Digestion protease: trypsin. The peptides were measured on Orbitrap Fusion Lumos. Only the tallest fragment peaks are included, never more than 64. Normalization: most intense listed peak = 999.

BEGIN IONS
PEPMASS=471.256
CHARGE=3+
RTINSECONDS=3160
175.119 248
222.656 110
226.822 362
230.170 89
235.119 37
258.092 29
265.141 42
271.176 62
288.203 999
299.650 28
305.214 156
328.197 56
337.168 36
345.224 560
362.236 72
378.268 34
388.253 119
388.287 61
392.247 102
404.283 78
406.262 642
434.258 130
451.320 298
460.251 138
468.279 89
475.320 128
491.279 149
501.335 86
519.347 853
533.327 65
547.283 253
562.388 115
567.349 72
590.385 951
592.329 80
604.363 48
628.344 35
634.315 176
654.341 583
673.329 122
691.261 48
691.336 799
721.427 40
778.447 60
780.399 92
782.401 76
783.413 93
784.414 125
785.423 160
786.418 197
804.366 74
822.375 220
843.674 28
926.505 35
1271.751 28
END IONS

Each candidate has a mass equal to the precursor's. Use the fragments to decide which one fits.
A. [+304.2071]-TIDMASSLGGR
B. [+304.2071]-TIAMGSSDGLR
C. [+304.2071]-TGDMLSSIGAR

Answer: B

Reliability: firm, 99%
What each peak is:
175.119	y1
265.141	y5-H2O(2+)
271.176	y2-NH3
288.203	y2
305.214	cleaved tag
328.197	y3-NH3
337.168	y7-H2O(2+)
345.224	y3
378.268	a1
406.262	b1
460.251	y4
501.335	b2-H2O
519.347	b2
547.283	y5
562.388	a3
590.385	b3
634.315	y6
673.329	y7-H2O
691.336	y7
721.427	b4
778.447	b5
804.366	y8-H2O
822.375	y8